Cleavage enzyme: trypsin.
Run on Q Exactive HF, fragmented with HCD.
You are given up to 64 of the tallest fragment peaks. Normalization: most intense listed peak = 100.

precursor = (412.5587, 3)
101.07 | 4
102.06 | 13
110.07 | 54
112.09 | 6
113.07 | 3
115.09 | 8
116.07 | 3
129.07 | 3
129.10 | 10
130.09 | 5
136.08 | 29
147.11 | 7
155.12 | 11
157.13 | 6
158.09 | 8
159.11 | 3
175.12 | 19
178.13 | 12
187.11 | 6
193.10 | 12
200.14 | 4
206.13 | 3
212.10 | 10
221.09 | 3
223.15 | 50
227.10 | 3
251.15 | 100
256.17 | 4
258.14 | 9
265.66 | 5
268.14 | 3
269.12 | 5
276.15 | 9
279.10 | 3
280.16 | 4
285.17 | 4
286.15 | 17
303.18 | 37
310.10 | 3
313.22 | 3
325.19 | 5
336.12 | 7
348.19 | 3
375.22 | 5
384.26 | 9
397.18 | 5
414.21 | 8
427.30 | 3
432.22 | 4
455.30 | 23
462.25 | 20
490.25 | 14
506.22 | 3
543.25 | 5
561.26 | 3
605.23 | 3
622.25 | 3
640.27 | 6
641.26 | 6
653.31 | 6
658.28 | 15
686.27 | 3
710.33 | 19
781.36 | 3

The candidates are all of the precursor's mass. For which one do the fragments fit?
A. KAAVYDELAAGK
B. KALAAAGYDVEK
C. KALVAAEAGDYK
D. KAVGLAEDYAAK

B, peptide KALAAAGYDVEK. The b and y ions that match come to 2 for A, 10 for B, 3 for C and 2 for D.

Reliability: 0.99
Fragment matches: 136.08 is imm. Y | 455.30 is b5 | 710.33 is y6 | 490.25 is y4 | 102.06 is imm. E | 129.10 is y1-H2O | 384.26 is b4 | 276.15 is y2 | 258.14 is y2-H2O | 147.11 is y1 | 336.12 is GYD internal | 653.31 is y5 | 130.09 is y1-NH3 | 375.22 is y3 | 256.17 is ALA internal | 200.14 is b2 | 427.30 is a5 | 313.22 is b3